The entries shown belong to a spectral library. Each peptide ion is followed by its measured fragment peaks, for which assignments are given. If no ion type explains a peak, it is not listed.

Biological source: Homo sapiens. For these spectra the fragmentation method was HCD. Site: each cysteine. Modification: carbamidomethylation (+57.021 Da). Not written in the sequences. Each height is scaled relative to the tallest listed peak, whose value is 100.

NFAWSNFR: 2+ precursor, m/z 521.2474
120.081 39 Imm-F
159.091 10 Imm-W
175.119 9 y1
234.123 80 a2
245.092 12 b2-NH3
258.123 3 AW internal
262.118 38 b2
274.118 13 WS internal
305.160 4 a3
315.144 6 b3-H2O
316.127 8 b3-NH3
322.186 5 y2
333.155 26 b3
346.660 4 y5-NH3 2+
419.202 4 y3-NH3
436.229 5 y3
506.235 3 y4-NH3
523.261 40 y4
709.340 77 y5
763.349 3 y6-NH3
780.377 100 y6
ID confidence: very strong, 99%

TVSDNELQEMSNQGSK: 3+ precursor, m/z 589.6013
129.103 10 y1-H2O
147.113 10 y1
173.129 100 a2
201.124 32 b2
234.145 8 y2
242.150 6 LQ internal
244.093 13 NE internal
258.109 10 QE internal
291.167 23 y3
317.111 10 SDN internal
357.179 9 NEL internal
402.199 10 y4-NH3
419.225 12 y4
446.153 25 SDNE internal
495.721 18 y9-H2O 2+
496.213 10 y9-NH3 2+
517.230 9 b5
533.270 22 y5
603.278 6 y6-NH3
620.302 77 y6
628.258 24 b6-H2O
646.269 42 b6
741.342 6 b7-H2O
751.343 57 y7
862.374 16 y8-H2O
880.385 74 y8
991.422 32 y9-NH3
1008.445 25 y9
1121.525 9 y10
ID confidence: very strong, 99%

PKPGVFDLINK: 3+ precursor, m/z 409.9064
120.080 83 Imm-F
129.102 90 y1-H2O
130.086 18 y1-NH3
147.112 19 y1
155.080 20 PG internal
201.123 11 DL-CO internal
226.154 100 b2
228.133 9 IN internal
229.117 16 DL internal
235.107 5 FD-CO internal
244.128 15 y2-NH3
254.148 23 PGV internal
261.155 68 y2
263.101 14 FD internal
371.197 12 b7 2+
374.239 46 y3
376.183 6 FDL internal
382.243 13 KPGV internal
487.320 41 y4
516.242 18 PGVFD internal
602.348 71 y5
741.388 13 b7
749.416 28 y6
854.464 6 b8
ID confidence: very strong, 99%